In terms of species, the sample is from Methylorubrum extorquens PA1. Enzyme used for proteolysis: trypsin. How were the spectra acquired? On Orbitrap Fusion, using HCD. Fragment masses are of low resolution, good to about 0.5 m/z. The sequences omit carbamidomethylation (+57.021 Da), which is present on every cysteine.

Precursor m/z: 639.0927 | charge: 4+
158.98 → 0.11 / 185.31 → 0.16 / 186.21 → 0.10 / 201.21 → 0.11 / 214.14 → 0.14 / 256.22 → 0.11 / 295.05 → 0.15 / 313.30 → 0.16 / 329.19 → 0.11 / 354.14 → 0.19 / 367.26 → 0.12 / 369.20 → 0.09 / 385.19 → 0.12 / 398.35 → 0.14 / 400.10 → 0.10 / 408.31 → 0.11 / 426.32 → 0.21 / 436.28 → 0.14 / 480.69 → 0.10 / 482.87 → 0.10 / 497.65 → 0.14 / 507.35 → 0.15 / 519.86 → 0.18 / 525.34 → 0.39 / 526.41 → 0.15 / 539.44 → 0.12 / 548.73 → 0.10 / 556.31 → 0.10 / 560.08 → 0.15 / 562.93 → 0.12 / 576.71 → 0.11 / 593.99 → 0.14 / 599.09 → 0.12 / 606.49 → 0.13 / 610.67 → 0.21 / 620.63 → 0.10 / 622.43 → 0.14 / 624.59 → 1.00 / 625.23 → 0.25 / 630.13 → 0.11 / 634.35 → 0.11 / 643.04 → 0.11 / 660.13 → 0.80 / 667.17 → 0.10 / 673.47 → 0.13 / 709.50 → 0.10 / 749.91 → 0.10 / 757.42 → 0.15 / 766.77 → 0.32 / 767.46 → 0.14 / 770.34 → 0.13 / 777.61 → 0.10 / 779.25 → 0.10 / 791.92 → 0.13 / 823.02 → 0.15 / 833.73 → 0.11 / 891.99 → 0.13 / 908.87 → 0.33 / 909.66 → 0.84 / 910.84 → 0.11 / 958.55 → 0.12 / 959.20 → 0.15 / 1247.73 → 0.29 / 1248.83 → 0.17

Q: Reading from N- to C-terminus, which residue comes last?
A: The residue is lysine (K).

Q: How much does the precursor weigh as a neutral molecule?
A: It comes to 2552.342 Da, via (m/z − 1.00728) × 4.

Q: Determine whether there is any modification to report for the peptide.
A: No reportable modification.

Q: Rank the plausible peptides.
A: VSGPAILVGDLNVAPLEHDVWSHK, probability 99%

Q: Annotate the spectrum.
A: a4 313.30, b6-H2O 507.35, b6 525.34, b6+i 526.41, y4-H2O 539.44, b12-H2O²⁺ 560.08, y10²⁺ 624.59, y11²⁺ 660.13, y12²⁺ or a8 709.50, y13²⁺ 766.77, y14²⁺ 823.02, b18²⁺ 891.99, y16²⁺ or y7 908.87, b10 909.66, b10+i 910.84, y17²⁺ 958.55, y10 1247.73, y10+i 1248.83

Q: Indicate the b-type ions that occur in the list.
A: b6, b10 and b18.

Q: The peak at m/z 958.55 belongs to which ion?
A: The peak at m/z 958.55 belongs to y17²⁺, i.e. the last 17 residues (VGDLNVAPLEHDVWSHK), charge 2+.

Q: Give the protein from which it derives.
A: Exodeoxyribonuclease III (xth, A0AAX3WE68), residues 147 to 170 (other genes whose proteins hold it: 2).